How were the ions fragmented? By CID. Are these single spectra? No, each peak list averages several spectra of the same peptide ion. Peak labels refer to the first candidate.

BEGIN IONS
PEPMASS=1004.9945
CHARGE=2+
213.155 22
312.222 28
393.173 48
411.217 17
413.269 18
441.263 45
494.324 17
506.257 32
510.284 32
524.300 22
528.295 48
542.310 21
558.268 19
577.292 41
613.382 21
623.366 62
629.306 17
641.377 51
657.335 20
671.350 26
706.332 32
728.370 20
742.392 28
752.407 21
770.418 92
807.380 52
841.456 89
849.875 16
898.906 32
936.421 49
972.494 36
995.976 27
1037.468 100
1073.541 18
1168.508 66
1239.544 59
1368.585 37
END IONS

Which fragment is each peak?
y3 = 393.173; y4 = 506.257; y5 = 577.292; y6 = 706.332; y7 = 807.380; y8 = 936.421; y9 = 1037.468; y10 = 1168.508; y11 = 1239.544; y12 = 1368.585; y16^2 = 898.906; b2 = 213.155; b3 = 312.222; b4 = 441.263; b5 = 528.295; b6 = 641.377; b7 = 770.418; b8 = 841.456; b9 = 972.494; b10 = 1073.541; b5-18 = 510.284; b6-18 = 623.366; b7-18 = 752.407; a4 = 413.269; a6 = 613.382; parent-18^2 = 995.976

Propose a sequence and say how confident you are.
{"LVVESLEAMTETEALDMK": "very strong"}

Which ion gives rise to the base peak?
Identity of m/z 1037.468: y9 - the last 9 residues (TETEALDMK), charge 1+.